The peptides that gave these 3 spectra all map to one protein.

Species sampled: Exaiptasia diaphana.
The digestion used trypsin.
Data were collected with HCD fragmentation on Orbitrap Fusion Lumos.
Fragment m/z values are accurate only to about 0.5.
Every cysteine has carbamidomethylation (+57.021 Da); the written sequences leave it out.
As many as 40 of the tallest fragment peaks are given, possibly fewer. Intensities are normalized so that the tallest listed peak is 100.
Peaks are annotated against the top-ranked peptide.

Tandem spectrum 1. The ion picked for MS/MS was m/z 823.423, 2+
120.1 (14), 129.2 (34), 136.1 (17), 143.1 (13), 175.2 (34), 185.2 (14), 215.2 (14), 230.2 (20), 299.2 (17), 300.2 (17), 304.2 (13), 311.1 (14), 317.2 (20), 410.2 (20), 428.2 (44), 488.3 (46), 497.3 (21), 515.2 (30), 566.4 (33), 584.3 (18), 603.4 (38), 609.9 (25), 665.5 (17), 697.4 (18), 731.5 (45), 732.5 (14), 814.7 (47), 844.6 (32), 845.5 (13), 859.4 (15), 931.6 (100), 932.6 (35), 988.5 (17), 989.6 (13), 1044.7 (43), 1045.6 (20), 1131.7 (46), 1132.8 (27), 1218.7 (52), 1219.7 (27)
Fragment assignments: 175.2 y1, 300.2 b3, 304.2 y2, 410.2 b4-H2O, 428.2 b4, 488.3 y4, 497.3 b5-H2O, 515.2 b5, 566.4 y10++, 584.3 b6-H2O, 603.4 y5, 609.9 y11++, 697.4 b7-H2O, 731.5 y6, 732.5 y6 isotope, 814.7 precursor-H2O++, 844.6 y7, 845.5 y7 isotope, 931.6 y8, 932.6 y8 isotope, 1044.7 y9, 1045.6 y9 isotope, 1131.7 y10, 1132.8 y10 isotope, 1218.7 y11, 1219.7 y11 isotope
Best candidate: (pyro)-QSTQSSLSLKDALER (0.99)

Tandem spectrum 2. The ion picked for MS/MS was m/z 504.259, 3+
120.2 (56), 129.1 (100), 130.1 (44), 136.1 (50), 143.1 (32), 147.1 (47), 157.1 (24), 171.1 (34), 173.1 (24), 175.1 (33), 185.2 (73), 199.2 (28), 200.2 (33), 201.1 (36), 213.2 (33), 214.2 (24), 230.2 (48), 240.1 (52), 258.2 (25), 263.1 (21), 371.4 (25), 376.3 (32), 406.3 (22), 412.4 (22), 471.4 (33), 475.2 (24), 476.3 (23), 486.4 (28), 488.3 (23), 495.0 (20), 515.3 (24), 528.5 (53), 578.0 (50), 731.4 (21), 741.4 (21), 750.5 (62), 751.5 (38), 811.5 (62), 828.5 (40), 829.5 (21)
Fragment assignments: 129.1 y1-H2O, 147.1 y1, 200.2 y2-H2O, 230.2 a2, 240.1 b2-H2O, 258.2 b2, 371.4 y6++, 471.4 y8++, 475.2 y4, 528.5 y9++, 578.0 y10++, 741.4 y6, 828.5 y7, 829.5 y7 isotope
Best candidate: EQVVNLSHEWAAK (0.99)

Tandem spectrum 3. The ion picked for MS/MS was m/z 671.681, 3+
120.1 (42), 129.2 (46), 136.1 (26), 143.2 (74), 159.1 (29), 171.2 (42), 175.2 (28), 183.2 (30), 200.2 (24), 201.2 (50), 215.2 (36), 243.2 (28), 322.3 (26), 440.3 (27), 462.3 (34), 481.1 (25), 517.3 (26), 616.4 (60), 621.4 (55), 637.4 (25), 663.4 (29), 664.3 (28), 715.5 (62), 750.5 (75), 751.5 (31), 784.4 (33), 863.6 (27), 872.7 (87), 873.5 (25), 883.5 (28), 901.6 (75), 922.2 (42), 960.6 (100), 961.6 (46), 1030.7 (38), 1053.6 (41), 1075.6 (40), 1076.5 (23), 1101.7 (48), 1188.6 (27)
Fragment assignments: 120.1 imm. F, 143.2 a2, 171.2 b2, 175.2 y1, 322.3 y2, 481.1 y8++, 621.4 y5, 663.4 y11++, 750.5 y6, 751.5 y6 isotope, 863.6 y7 or y15-H2O++, 872.7 y15++, 922.2 y16++, 960.6 y8, 961.6 y8 isotope, 1053.6 b10, 1075.6 y9, 1076.5 y9 isotope, 1188.6 y10
Best candidate: GLVTETSHLDPIEGIEFR (0.99)

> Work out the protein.
Citrate synthase (A0A913X6D9).

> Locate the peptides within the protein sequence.
QSTQSSLSLKDALER (34-48), GLVTETSHLDPIEGIEFR (86-103), EQVVNLSHEWAAK (141-153).

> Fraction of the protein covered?
46 of the 472 residues, or 10%.